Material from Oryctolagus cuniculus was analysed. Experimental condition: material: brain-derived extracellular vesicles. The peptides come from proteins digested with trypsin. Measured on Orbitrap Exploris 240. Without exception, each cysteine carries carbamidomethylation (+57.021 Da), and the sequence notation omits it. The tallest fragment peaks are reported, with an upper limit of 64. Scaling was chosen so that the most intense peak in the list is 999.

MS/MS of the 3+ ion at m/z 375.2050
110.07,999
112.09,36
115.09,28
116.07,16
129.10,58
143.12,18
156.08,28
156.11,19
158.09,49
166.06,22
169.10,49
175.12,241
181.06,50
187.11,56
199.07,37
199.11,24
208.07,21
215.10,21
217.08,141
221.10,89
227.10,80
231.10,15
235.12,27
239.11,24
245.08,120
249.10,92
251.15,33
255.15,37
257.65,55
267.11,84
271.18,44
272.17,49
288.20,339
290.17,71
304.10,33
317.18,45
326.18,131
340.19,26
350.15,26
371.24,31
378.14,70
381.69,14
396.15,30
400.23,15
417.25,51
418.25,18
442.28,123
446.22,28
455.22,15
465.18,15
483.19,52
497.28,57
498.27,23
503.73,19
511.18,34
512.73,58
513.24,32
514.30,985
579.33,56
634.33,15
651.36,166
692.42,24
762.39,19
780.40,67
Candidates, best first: {"KMGDLHAVPR": "99%"}
Modified residues: none | Calculated monoisotopic mass: 1122.5968 Da | Error: -3.2 ppm | Share of listed intensity explained: 33% | Cleavages seen: 6 of 9 | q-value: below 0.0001 | Measured neutral mass: 1122.593 Da | Order taken from the database: K1-D4
Explained peaks:
110.07	immonium H
112.09	immonium R-NH3
158.09	y1-NH3
175.12	y1
255.15	y2-NH3
272.17	y2
290.17	y5++
304.10	internal MGD
371.24	y3
442.28	y4
579.33	y5
692.42	y6
Probably mixed in: VDEEHPELR, 3+, precursor 375.18. Ions: b2 215.10, y2 288.20, y3 417.25, y4 514.30, y5 651.36, y6 780.40